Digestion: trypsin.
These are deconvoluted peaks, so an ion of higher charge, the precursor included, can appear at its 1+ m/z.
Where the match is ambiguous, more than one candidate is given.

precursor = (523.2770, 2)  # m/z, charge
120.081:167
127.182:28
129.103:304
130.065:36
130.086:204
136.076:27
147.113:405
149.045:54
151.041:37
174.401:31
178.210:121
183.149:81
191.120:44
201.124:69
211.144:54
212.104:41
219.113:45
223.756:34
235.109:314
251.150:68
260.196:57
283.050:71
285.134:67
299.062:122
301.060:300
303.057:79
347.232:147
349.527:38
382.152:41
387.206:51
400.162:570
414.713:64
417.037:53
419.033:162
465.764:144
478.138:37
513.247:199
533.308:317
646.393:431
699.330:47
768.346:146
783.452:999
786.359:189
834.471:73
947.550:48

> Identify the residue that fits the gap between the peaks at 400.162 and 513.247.
It works out to 113.085, which fits leucine or isoleucine (L/I) (residue mass 113.084).

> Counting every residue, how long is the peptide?
It has 8 residues.

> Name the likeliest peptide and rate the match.
#1 DFHIWSLK: 0.99

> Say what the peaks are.
| m/z | ion |
|---|---|
| 147.113 | y1+ |
| 260.196 | y2+ |
| 347.232 | y3+ |
| 533.308 | y4+ |
| 646.393 | y5+ |
| 783.452 | y6+ |
| 465.764 | y7++ |
| 400.162 | b3+ |
| 513.247 | b4+ |
| 699.330 | b5+ |
| 786.359 | b6+ |
| 129.103 | y1-H2O+ |
| 130.086 | y1-NH3+ |
| 382.152 | b3-H2O+ |
| 768.346 | b6-H2O+ |
| 235.109 | a2+ |
| 201.124 | SL internal |
| 251.150 | HI internal |
| 285.134 | FH internal |
| 387.206 | IWS internal |
| 120.081 | imm F |